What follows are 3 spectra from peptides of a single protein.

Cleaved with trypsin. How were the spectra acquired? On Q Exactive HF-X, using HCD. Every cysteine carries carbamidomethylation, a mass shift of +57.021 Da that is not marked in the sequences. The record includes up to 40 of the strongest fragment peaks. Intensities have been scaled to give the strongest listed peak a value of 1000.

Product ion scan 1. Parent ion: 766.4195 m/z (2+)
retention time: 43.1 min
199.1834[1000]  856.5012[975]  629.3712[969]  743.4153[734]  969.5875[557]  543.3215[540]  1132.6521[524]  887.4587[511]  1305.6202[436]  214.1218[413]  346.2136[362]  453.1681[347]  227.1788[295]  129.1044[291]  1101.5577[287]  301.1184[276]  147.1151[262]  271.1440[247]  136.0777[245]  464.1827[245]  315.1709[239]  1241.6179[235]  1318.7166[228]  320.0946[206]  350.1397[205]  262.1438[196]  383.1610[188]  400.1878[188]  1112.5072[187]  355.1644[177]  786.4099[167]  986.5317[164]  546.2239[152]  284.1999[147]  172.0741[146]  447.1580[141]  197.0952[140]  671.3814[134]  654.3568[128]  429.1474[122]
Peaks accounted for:
- y1, 147.1151
- y3, 346.2136
- y6, 629.3712
- y7, 743.4153
- y8, 856.5012
- y9, 969.5875
- y10, 1132.6521
- y12, 1318.7166
- b2, 214.1218
- b3, 271.1440
- b4, 400.1878
- y1-H2O, 129.1044
- b2-NH3, 197.0952
- b4-NH3, 383.1610
- b5-NH3, 546.2239
- internal NG, 172.0741
- internal NGE, 301.1184
- internal GEY, 350.1397
- internal NGEY, 464.1827
- immonium Y, 136.0777
First choice: VNGEYIINPSVAQK
Reliability: high, 99%
Lower-ranked matches: none close
Further peaks fit a co-eluting peptide: IIGM[Oxidation]DVTDQPALDK/2 at m/z 766.40, with b2 227.1788, y2 262.1438, b3 284.1999, y5 543.3215, y6 671.3814, y7 786.4099, y8 887.4587, y9 986.5317, y10 1101.5577, y12 1305.6202

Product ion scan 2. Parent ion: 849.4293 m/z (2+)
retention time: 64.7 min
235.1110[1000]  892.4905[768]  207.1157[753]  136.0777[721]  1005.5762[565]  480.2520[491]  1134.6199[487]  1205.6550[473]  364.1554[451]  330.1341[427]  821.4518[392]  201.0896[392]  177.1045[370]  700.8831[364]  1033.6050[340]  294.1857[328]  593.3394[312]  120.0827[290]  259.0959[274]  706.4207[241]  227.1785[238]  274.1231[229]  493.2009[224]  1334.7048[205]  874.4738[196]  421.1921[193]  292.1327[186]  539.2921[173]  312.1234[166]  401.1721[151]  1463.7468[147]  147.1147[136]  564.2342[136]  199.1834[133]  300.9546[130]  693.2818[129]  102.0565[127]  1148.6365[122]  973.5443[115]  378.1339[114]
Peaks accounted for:
- y1, 147.1147
- y2, 294.1857
- y4, 480.2520
- y5, 593.3394
- y6, 706.4207
- y7, 821.4518
- y8, 892.4905
- y9, 1005.5762
- y10, 1134.6199
- y11, 1205.6550
- y12, 1334.7048
- y13, 1463.7468
- b2, 235.1110
- b3, 364.1554
- b4, 493.2009
- b5, 564.2342
- b6, 693.2818
- y8-H2O, 874.4738
- a2, 207.1157
- internal IL-CO, 199.1834
- internal AE, 201.0896
- internal IL, 227.1785
- internal EE, 259.0959
- internal AEE-H2O, 312.1234
- internal AEE, 330.1341
- internal AEEA, 401.1721
- immonium E, 102.0565
- immonium F, 120.0827
- immonium Y, 136.0777
First choice: YAEEAELADILGEFK
Reliability: high, 99%
Lower-ranked matches: none close

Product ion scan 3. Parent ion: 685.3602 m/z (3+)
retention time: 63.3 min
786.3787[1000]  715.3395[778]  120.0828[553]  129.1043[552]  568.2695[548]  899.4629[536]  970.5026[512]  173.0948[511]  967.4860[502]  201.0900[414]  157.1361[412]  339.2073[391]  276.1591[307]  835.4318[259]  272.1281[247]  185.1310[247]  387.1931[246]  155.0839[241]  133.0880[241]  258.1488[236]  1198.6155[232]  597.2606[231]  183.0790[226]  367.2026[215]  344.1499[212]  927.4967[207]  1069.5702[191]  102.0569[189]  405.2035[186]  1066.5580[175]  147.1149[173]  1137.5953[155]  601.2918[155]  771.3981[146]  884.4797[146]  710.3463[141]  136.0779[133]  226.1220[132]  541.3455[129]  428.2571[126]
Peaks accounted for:
- y1, 147.1149
- y2, 276.1591
- y3, 405.2035
- y4, 568.2695
- y5, 715.3395
- y6, 786.3787
- y7, 899.4629
- y8, 970.5026
- y9, 1069.5702
- y10, 1198.6155
- y14++, 835.4318
- y16++, 927.4967
- b2, 201.0900
- b3, 272.1281
- y1-H2O, 129.1043
- y2-H2O, 258.1488
- y3-H2O, 387.1931
- b2-H2O, 183.0790
- b4-H2O, 367.2026
- b6-H2O, 597.2606
- b7-H2O, 710.3463
- b9-H2O, 967.4860
- b10-H2O, 1066.5580
- b11-H2O, 1137.5953
- a1, 102.0569
- a2, 173.0948
- internal AI-CO, 157.1361
- internal AI, 185.1310
- internal IDD, 344.1499
- internal KEVA, 428.2571
- immonium F, 120.0828
- immonium Y, 136.0779
First choice: EAAIDDLKEVALAFYEEK
Reliability: high, 99%
Lower-ranked matches: none close

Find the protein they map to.
Polyribonucleotide nucleotidyltransferase (pnp, A0A1D2KHP7, Brochothrix thermosphacta).

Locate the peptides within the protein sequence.
VNGEYIINPSVAQK (156-169), EAAIDDLKEVALAFYEEK (266-283), YAEEAELADILGEFK (284-298).

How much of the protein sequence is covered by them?
Sequence coverage is 7% (47 of 703 residues).